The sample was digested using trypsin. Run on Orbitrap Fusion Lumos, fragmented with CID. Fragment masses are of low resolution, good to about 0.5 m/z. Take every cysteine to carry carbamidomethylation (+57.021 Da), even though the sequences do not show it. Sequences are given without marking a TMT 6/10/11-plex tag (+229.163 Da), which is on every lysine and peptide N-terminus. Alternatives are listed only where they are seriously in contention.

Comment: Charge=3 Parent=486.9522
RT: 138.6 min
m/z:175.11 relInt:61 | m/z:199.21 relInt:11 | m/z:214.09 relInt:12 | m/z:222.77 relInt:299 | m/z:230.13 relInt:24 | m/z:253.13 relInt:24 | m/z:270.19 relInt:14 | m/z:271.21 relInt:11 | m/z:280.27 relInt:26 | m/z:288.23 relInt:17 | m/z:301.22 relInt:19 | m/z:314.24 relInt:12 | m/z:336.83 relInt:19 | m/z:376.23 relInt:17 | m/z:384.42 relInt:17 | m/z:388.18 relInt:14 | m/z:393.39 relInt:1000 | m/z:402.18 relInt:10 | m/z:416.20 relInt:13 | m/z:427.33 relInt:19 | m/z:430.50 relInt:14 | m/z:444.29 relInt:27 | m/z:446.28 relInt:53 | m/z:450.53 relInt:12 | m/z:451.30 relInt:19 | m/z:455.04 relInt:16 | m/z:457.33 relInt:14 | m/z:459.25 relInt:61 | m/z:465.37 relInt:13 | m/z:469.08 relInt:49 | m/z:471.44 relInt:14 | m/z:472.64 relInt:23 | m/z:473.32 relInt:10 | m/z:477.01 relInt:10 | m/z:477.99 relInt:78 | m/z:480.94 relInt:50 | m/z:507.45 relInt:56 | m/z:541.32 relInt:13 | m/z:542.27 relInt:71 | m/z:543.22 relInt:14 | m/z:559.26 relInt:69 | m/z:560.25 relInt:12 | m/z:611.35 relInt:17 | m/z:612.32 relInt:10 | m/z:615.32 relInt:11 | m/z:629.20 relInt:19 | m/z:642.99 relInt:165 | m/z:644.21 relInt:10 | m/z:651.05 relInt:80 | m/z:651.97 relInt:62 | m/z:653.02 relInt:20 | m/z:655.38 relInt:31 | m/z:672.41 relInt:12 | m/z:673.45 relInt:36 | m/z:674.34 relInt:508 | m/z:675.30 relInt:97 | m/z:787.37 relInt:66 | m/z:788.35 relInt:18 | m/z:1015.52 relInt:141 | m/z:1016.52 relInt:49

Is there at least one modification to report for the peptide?
No, none.

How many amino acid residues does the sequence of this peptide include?
10 residues long.

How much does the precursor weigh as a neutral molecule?
Neutral mass: 1457.835 Da; formula: (m/z − 1.00728) × 3.

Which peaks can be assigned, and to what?
175.11  y1
444.29  y3
222.77  y3++
393.39  y6++
507.45  y8++
446.28  b2
674.34  b4
787.37  b5
1015.52  b7
642.99  b9++
655.38  y5-NH3
480.94  precursor-H2O+++
675.30  b4 isotope
788.35  b5 isotope
1016.52  b7 isotope

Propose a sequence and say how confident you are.
#1 SEIDLLDIRR - 99%